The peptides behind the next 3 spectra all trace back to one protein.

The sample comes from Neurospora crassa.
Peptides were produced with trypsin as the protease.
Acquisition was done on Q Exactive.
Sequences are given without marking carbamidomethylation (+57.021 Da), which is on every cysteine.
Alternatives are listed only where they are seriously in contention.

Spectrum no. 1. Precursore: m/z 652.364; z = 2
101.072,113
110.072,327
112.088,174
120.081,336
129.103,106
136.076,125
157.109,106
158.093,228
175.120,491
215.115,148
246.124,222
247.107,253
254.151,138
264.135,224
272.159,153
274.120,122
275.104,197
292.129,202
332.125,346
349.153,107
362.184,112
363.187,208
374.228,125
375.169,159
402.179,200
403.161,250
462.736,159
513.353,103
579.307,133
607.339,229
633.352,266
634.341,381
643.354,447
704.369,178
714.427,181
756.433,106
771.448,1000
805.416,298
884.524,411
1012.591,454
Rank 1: QYGAIGGGSPIRK - 90%
Annotated peaks:
ion	m/z
a(1)	101.072
imm(R-17)	112.088
y(1)-18	129.103
imm(Y)	136.076
a(2)	264.135
b(2)-18	274.120
b(2)-17	275.104
b(2)	292.129
b(3)-17	332.125
b(3)	349.153
b(4)-18	402.179
b(4)-17	403.161
y(4)	513.353
b(12)(2+)	579.307
p-18(2+)	643.354
y(7)	714.427
y(8)	771.448
y(9)	884.524
y(11)	1012.591

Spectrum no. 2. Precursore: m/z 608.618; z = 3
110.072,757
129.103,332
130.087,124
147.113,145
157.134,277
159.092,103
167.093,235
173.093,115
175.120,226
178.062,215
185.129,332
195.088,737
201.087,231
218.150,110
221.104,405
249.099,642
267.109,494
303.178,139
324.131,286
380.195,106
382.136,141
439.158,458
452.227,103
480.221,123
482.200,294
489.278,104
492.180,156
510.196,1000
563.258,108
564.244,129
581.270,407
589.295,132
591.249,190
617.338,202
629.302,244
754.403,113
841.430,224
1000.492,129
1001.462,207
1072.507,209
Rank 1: EHLDSGLACSHQNSLR - 99%
Annotated peaks:
ion	m/z
imm(H)	110.072
y(1)	175.120
b(2)-18	249.099
b(2)	267.109
b(3)	380.195
y(4)	489.278
b(5)-18	564.244
y(5)	617.338
y(6)	754.403
y(7)	841.430
y(8)	1001.462
y(9)	1072.507

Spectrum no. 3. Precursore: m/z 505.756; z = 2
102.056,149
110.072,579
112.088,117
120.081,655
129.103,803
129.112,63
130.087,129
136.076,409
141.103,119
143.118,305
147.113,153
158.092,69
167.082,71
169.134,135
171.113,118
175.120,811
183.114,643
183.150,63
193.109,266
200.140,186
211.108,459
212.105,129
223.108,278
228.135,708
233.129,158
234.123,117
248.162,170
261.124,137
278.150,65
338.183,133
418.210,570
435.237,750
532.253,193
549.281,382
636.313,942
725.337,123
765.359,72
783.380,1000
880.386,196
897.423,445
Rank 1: LNFSNPYR - 99%
Annotated peaks:
ion	m/z
imm(R-17)	112.088
imm(F)	120.081
imm(Y)	136.076
y(1)-17	158.092
y(1)	175.120
a(2)	200.140
b(2)-17	211.108
internal NP	212.105
b(2)	228.135
internal PY-28	233.129
internal PY	261.124
y(2)	338.183
y(3)-17	418.210
y(3)	435.237
y(4)-17	532.253
y(4)	549.281
y(5)	636.313
y(6)	783.380
y(7)	897.423

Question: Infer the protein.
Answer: Ferrochelatase (NCU08291, Q7SA94).

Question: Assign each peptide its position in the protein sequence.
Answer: QYGAIGGGSPIRK (105-117), LNFSNPYR (288-295), EHLDSGLACSHQNSLR (381-396).

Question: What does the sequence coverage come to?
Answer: They account for 37 of the protein's 421 residues (9%).